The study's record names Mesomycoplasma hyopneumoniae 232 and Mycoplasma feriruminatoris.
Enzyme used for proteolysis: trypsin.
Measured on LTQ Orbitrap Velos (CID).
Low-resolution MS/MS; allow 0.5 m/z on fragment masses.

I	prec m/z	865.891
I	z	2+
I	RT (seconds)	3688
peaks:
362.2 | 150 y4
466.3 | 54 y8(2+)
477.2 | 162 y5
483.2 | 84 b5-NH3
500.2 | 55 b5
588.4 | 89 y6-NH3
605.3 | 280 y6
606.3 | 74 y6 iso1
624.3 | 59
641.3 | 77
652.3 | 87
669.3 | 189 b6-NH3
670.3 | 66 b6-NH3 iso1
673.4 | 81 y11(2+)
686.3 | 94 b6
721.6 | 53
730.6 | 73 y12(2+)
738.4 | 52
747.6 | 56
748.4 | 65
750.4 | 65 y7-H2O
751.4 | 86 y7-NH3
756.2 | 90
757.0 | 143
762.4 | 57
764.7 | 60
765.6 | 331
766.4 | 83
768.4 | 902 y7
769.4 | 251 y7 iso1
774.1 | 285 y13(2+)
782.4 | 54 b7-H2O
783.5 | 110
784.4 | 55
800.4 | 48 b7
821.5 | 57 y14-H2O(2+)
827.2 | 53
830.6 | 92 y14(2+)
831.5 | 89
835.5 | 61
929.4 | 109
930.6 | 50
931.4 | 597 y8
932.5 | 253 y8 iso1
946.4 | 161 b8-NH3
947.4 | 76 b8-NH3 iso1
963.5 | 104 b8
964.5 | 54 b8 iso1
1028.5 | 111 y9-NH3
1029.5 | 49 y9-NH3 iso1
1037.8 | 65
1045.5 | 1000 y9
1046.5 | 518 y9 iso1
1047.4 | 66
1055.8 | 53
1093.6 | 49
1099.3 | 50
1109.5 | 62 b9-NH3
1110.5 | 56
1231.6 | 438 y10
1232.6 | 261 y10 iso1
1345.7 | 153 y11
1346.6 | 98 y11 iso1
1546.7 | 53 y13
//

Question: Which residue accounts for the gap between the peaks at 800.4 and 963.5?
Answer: They sit 163.1 apart, and that matches tyrosine (Y) (residue mass 163.1).

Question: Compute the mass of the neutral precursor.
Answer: 1729.767 Da = 2 × (m/z − 1.00728).

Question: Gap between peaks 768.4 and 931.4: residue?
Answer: The two peaks differ by 163.0; this matches tyrosine (Y), residue mass 163.1.

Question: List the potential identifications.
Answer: ALSNNWNYYQDSGAK
Confidence: very strong

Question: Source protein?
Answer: Uncharacterized protein (mhp493, Q600G2, Mesomycoplasma hyopneumoniae), residues 883 to 897.